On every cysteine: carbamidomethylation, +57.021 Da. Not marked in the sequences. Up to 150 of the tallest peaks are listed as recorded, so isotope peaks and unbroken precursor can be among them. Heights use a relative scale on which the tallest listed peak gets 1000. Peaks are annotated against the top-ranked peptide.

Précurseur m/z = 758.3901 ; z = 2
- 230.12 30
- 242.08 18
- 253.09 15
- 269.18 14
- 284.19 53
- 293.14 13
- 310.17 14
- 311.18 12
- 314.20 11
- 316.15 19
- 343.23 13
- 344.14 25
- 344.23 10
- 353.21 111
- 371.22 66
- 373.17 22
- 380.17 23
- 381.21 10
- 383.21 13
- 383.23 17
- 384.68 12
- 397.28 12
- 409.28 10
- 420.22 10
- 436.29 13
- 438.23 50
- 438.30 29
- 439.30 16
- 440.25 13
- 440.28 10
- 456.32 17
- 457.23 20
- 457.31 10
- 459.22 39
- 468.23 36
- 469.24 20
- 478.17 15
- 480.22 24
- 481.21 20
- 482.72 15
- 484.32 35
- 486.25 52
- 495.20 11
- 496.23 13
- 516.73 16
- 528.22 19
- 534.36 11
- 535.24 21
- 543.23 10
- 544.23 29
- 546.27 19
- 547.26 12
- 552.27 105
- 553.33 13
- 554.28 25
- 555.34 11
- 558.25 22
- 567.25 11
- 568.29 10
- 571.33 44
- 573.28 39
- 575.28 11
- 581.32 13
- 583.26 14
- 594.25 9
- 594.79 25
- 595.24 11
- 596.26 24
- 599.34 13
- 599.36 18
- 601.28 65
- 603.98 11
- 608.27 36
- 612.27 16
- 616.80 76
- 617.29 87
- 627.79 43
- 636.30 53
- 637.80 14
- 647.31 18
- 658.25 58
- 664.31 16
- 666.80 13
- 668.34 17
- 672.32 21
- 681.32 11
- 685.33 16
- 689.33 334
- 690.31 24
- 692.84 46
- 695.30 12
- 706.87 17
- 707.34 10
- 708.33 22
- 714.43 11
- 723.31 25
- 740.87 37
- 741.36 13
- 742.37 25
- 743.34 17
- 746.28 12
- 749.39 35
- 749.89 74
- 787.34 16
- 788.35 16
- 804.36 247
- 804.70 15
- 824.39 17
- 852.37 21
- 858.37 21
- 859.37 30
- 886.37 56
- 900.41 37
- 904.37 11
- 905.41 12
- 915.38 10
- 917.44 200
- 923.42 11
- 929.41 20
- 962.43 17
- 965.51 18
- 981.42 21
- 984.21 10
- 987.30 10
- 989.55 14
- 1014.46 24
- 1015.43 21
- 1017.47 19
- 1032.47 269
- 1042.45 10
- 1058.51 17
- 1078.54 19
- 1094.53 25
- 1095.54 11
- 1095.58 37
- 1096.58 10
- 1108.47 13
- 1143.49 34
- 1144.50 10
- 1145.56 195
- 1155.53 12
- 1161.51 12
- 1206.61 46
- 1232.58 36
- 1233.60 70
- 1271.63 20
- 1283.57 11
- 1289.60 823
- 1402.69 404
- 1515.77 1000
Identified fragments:
438.23	y3 +QYK
552.27	y4 +N
689.33	y5 +H
804.36	y6 +D
917.44	y7 +I
459.22	y7 2+
1032.47	y8 +D
516.73	y8 2+
1145.56	y9 +L
573.28	y9 2+
1232.58	y10 +S
616.80	y10 2+
1289.60	y11 +G
1402.69	y12 +L
284.19	b3 +LLG
371.22	b4 +S
484.32	b5 +L
599.34	b6 +D
1078.54	b10
1206.61	b11 +Q
685.33	b12 2+ +Y
293.14	y2-NH3
420.22	y3-H2O
535.24	y4-NH3
672.32	y5-NH3
787.34	y6-NH3
900.41	y7-NH3
1014.46	y8-H2O
1015.43	y8-NH3
608.27	y10-NH3 2+
636.30	y11-H2O 2+
692.84	y12-H2O 2+
353.21	b4-H2O
581.32	b6-H2O
594.79	b11-H2O 2+
456.32	a5
749.39	p-H2O 2+
749.89	p-NH3 2+
1515.77	p
253.09	int. DH
316.15	int. SLD
344.14	int. DID
380.17	int. HNQ
480.22	int. IDHN
543.23	int. HNQY
Top candidate: LLGSLDIDHNQYK
Match probability: 99%
Theoretical neutral mass: 1514.7729 Da | Error: -4.8 ppm | Intensity explained: 70% | Bonds covered: 12 of 12 | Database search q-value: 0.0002 | Precursor neutral mass: 1514.766 Da

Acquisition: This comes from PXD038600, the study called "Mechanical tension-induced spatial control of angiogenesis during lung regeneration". Organism of origin: Mus musculus. Sample details: strain: C57BL/6; material: lung; extract: extracellular matrix. Digest: trypsin. MS instrument: Q Exactive HF.